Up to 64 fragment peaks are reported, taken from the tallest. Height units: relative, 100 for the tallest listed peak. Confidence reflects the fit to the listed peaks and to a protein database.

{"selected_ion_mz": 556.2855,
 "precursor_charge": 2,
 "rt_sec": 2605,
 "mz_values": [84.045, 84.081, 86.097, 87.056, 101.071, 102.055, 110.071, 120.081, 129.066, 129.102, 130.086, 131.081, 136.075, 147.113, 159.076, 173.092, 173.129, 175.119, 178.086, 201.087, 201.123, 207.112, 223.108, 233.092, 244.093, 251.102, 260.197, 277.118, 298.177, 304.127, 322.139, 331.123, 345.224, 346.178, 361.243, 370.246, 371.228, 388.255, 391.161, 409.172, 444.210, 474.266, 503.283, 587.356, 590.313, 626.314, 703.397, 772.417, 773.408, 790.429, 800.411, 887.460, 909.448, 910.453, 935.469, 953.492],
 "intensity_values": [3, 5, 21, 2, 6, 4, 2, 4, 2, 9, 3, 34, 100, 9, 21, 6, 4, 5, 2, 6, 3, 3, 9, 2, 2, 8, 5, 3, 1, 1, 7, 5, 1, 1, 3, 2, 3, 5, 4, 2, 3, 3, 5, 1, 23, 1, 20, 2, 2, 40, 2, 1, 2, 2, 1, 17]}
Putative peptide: SAYSLSDQLK
Estimated probability: 0.99
Error: +0.7 ppm; Explained intensity: 87%; Measured neutral mass: 1110.556 Da; Residues whose order the peaks leave open: S1-A2
Matched peaks:
84.045: Imm-Q-NH3
84.081: Imm-K-NH3
86.097: Imm-L/I
101.071: Imm-Q
129.102: y1-H2O
130.086: y1-NH3
131.081: a2
136.075: Imm-Y
147.113: y1
159.076: b2
173.129: int SL-CO
201.123: int SL
223.108: int YS-CO
233.092: int YS-H2O
244.093: int DQ
251.102: int YS
260.197: y2
304.127: b3-H2O
322.139: b3
331.123: int SDQ
370.246: y3-H2O
371.228: y3-NH3
388.255: y3
391.161: b4-H2O
409.172: b4
444.210: int LSDQ
503.283: y4
590.313: y5
703.397: y6
772.417: y7-H2O
773.408: y7-NH3
790.429: y7
953.492: y8

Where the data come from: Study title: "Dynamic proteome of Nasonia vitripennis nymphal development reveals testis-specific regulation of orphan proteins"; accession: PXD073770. Sample origin: Nasonia vitripennis. Proteins were digested with trypsin. Data were collected on Q Exactive HF.